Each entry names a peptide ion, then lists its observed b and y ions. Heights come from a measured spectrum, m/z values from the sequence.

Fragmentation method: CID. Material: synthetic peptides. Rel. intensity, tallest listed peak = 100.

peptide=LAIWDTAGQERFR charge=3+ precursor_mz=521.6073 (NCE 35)
689.847 / 100 y11++
633.305 / 90 y10++
725.365 / 20 y12++
540.265 / 18 y9++
482.752 / 8 y8++
185.128 / 7 b2
298.213 / 5 b3
484.292 / 5 b4
599.319 / 2 b5
396.709 / 2 y6++
432.228 / 2 y7++
478.288 / 1 y3
700.366 / 1 b6
304.169 / 1 y4++
771.404 / 1 b7
607.331 / 1 y4
368.198 / 1 y5++
694.852 / 1 b12++
175.119 / 1 y1
239.648 / 1 y3++
322.187 / 1 y2
828.425 / 1 b8
621.317 / 1 b11++
735.390 / 1 y5
956.484 / 1 b9
792.411 / 1 y6
1085.526 / 1 b10
863.448 / 1 y7

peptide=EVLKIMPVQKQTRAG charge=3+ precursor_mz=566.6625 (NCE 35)
558.303 / 100 y10++
532.284 / 70 y5
735.435 / 67 y13++
614.845 / 57 y11++
492.783 / 52 y9++
660.379 / 42 y6
788.437 / 23 y7
404.225 / 20 y4
330.693 / 14 y6++
470.297 / 10 b4
714.422 / 9 b6
698.405 / 9 b12++
1038.602 / 8 b9
910.543 / 8 b8
583.381 / 8 b5
229.118 / 7 b2
444.257 / 6 y8++
984.559 / 5 y9
342.202 / 5 b3
406.241 / 5 b7++
776.456 / 5 b13++
303.178 / 4 y3
394.722 / 4 y7++
887.506 / 4 y8
811.475 / 4 b7
266.646 / 3 y5++
1166.697 / 2 b10
292.194 / 2 b5++
1115.599 / 1 y10
1228.683 / 1 y11

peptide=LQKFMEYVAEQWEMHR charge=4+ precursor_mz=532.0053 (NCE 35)
628.624 / 100 y14+++
543.743 / 84 y8++
674.809 / 67 y10++
593.277 / 61 y9++
520.268 / 34 b8++
739.330 / 25 y11++
671.310 / 24 y15+++
517.313 / 22 b4
443.218 / 19 y3
508.224 / 17 y7++
572.261 / 17 y4
650.967 / 16 b15+++
450.208 / 16 y10+++
758.340 / 15 y5
470.733 / 13 b7++
777.376 / 12 b12++
777.396 / 12 b6
395.854 / 12 y9+++
878.385 / 12 y13++
684.337 / 11 b11++
389.202 / 11 b6++
620.308 / 9 b10++
242.150 / 9 b2
940.460 / 9 b7
379.674 / 8 y5++
555.786 / 7 b9++
648.354 / 7 b5
312.178 / 5 y2
222.113 / 5 y3++
286.634 / 4 y4++
370.245 / 4 b3
175.119 / 4 y1
253.452 / 4 y5+++
493.222 / 3 y11+++
1039.528 / 2 b8
804.850 / 2 y12++
886.399 / 2 y6
585.925 / 2 y13+++
907.418 / 2 b14++
942.432 / 1 y14++
259.160 / 1 b4++
339.152 / 1 y7+++
296.138 / 1 y6+++
191.425 / 1 y4+++
1110.565 / 1 b9
1086.479 / 1 y8
1006.461 / 1 y15++
1185.547 / 1 y9
1015.441 / 1 y7

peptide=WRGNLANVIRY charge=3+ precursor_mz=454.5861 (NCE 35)
664.378 / 100 y5
349.690 / 92 b6++
550.335 / 28 y4
332.692 / 27 y5++
698.373 / 23 b6
406.712 / 22 b7++
338.182 / 19 y2
590.839 / 16 b10++
627.336 / 15 b5
812.416 / 9 b7
512.788 / 8 b9++
314.172 / 7 b5++
514.252 / 4 b4
368.211 / 3 y6++
182.081 / 3 y1
481.775 / 3 y8++
343.188 / 2 b2
735.415 / 2 y6
400.209 / 1 b3
588.336 / 1 y10++
169.595 / 1 y2++
456.246 / 1 b8++
200.608 / 1 b3++
226.137 / 1 y3++
911.485 / 1 b8
172.097 / 1 b2++
510.285 / 1 y9++
451.266 / 1 y3
848.499 / 1 y7

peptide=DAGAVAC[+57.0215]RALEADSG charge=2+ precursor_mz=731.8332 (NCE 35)
694.317 / 100 b14++
650.801 / 96 b13++
985.488 / 95 b10
1114.531 / 70 b11
557.769 / 58 b11++
593.288 / 50 b12++
1185.568 / 33 b12
478.178 / 31 y5
1049.468 / 20 y10
872.404 / 18 b9
414.198 / 14 b5
978.431 / 11 y9
315.130 / 10 b4
645.266 / 10 b7
349.135 / 10 y4
801.367 / 8 b8
485.235 / 8 b6
278.098 / 8 y3
591.262 / 7 y6
1148.536 / 7 y11
818.400 / 6 y8
493.248 / 5 b10++
662.299 / 5 y7
1300.595 / 5 b13
674.320 / 5 y14++
244.093 / 4 b3
525.238 / 3 y10++
610.290 / 2 y12++
1219.574 / 1 y12
401.187 / 1 b8++
1276.595 / 1 y13

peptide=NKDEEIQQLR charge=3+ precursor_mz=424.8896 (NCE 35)
416.262 / 100 y3
544.320 / 67 y4
616.257 / 51 b5
288.203 / 40 y2
365.174 / 35 b6++
175.119 / 26 y1
329.206 / 20 y5++
272.664 / 20 y4++
729.341 / 15 b6
493.233 / 10 b8++
549.775 / 6 b9++
487.215 / 6 b4
243.145 / 6 b2
579.809 / 5 y9++
244.111 / 5 b4++
515.762 / 4 y8++
208.634 / 4 y3++
308.632 / 4 b5++
657.404 / 4 y5
393.727 / 3 y6++
358.172 / 1 b3
429.204 / 1 b7++
857.400 / 1 b7
458.248 / 1 y7++
786.447 / 1 y6
985.458 / 1 b8

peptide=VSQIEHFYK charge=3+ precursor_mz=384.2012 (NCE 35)
526.264 / 100 y8++
482.748 / 43 y7++
187.108 / 9 b2
418.719 / 8 y6++
362.177 / 5 y5++
457.245 / 2 y3
147.113 / 2 y1
310.176 / 2 y2
347.680 / 2 b6++
723.346 / 2 y5
557.293 / 1 b5
836.430 / 1 y6
594.303 / 1 y4
229.126 / 1 y3++
428.250 / 1 b4
315.166 / 1 b3
694.352 / 1 b6
841.420 / 1 b7

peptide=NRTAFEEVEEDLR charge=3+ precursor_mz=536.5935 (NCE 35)
661.315 / 100 y5
474.233 / 85 b8++
288.203 / 35 y2
848.390 / 34 b7
424.698 / 32 b7++
380.695 / 24 y6++
603.275 / 23 b10++
760.384 / 16 y6
403.230 / 15 y3
719.347 / 10 b6
717.331 / 10 b12++
947.458 / 9 b8
331.161 / 9 y5++
660.789 / 9 b11++
360.177 / 7 b6++
445.217 / 7 y7++
590.305 / 6 b5
175.119 / 6 y1
532.273 / 6 y4
443.236 / 5 b4
889.426 / 5 y7
509.738 / 5 y8++
271.151 / 3 b2
583.272 / 2 y9++
372.199 / 1 b3
669.315 / 1 y11++
295.656 / 1 b5++
618.791 / 1 y10++
1076.501 / 1 b9
1018.469 / 1 y8
747.365 / 1 y12++
266.640 / 1 y4++
186.603 / 1 b3++
1165.537 / 1 y9
202.119 / 1 y3++